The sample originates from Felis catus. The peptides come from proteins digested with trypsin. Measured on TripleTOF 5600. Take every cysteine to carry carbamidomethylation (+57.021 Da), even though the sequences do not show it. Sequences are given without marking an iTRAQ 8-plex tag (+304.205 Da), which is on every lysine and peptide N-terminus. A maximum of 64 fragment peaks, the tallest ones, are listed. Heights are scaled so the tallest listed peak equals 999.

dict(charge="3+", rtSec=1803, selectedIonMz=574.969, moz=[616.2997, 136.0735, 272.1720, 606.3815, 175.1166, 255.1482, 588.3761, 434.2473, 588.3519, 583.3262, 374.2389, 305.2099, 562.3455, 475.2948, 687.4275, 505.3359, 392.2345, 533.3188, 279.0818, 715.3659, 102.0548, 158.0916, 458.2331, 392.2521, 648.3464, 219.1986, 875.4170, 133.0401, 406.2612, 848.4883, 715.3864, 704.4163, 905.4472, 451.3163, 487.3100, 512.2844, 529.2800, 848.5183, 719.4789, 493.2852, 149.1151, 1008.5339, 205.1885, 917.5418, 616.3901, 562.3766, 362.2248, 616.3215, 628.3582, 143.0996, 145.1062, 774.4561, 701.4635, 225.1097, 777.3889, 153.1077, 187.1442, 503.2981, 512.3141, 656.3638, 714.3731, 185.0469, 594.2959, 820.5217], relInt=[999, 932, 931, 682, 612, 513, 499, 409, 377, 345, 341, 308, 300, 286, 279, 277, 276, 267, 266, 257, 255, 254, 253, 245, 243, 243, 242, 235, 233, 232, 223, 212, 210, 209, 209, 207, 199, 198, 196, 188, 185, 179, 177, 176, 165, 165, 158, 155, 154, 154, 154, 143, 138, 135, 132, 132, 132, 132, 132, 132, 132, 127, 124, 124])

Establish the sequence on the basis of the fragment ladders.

The uncharged mass of the precursor at m/z 574.969 (3+) is 1721.885 Da.

y ions read from the C-terminal end; the starting point is water plus a proton (19.018):
y1 175.1166: +156.0988 = R
y2 272.1720: +97.0554 = P
y(n) 458.2331: +186.0611 = a gap consistent with W, or A + D, or E + G
y(n) 529.2800: +71.0469 = A
y(n) 616.2997: +87.0197 = S
y(n) 715.3659: +99.0662 = V
Mass difference, last y ion to MH+: 1007.53 = residues not identified by this step

b ions, from the N-terminus, starting at a proton (1.007):
b1 392.2521: +391.2448 = S with the terminal +304.21
b2 505.3359: +113.0838 = L/I
b3 606.3815: +101.0456 = T
b5 848.4883: +242.1068 = a gap consistent with E + L/I, or N + Q
b6 1008.5339: +160.0456 = C(+57.02)

Together the steps give SLT<gap 242.1068>CVSA<gap 186.0611>PR, with each open stretch written as its mass. L = Leu or Ile.

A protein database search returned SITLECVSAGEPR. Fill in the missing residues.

- LE: calculated 242.127, observed 242.1068
- GE: calculated 186.064, observed 186.0611
Total: 1721.892 Da calculated, 1721.885 Da from the precursor.

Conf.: very strong
Peak annotations: 102.0548 imm. E | 158.0916 y1-NH3 | 175.1166 y1 | 255.1482 y2-NH3 | 272.1720 y2 | 392.2521 b1 | 458.2331 y4 | 487.3100 b2-H2O | 505.3359 b2 | 529.2800 y5 | 588.3761 b3-H2O | 606.3815 b3 | 616.2997 y6 | 701.4635 b4-H2O | 715.3659 y7 | 848.4883 b5 | 875.4170 y8 | 1008.5339 b6